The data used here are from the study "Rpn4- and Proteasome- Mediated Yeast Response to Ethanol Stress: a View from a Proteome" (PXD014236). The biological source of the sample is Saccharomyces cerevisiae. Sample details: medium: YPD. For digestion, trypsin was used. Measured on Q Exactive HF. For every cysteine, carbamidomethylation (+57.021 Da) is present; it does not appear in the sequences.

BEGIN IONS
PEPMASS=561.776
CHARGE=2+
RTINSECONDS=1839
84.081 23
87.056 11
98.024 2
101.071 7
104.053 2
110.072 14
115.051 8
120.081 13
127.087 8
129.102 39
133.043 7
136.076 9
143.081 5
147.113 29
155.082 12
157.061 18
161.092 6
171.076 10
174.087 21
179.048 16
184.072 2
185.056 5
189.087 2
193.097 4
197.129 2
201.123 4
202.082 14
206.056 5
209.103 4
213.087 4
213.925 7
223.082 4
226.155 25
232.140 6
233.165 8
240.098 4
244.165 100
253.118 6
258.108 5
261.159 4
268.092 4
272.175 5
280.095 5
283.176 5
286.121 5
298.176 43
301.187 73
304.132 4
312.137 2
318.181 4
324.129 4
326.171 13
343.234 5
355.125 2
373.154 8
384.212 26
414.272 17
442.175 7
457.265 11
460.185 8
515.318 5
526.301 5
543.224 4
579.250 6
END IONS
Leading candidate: NSTSSMTAVPK
Confidence: 0.99
Monoisotopic mass: 1121.5387 Da | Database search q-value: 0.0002 | From protein: 26S proteasome regulatory subunit RPN1 (RPN1, P38764) | Protein's organism: Saccharomyces cerevisiae
Identified fragments: 147.113 (y1), 244.165 (y2), 343.234 (y3), 414.272 (y4), 515.318 (y5), 202.082 (b2), 129.102 (y1-H2O), 226.155 (y2-H2O), 184.072 (b2-H2O), 185.056 (b2-NH3), 87.056 (a1), 174.087 (a2), 286.121 (internal-MTA-H2O), 304.132 (internal-MTA), 84.081 (K-NH3 immonium), 104.053 (M immonium)